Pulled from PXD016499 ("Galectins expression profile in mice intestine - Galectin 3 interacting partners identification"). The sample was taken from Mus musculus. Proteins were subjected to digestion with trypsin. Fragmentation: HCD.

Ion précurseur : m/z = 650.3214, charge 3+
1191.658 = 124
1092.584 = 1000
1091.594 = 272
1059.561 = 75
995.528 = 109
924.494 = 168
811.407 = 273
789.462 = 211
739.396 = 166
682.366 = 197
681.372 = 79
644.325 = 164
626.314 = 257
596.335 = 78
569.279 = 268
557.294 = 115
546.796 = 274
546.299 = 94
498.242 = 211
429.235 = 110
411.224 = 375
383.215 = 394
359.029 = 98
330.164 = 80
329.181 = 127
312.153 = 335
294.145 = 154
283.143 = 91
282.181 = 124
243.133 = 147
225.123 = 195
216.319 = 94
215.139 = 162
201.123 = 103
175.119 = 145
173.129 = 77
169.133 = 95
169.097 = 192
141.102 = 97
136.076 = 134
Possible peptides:
1) SC(cam)ETDALINFFAKSAFK [60%]
Interpreted peaks: precursor-H2O 3+ 644.325; y9 1059.561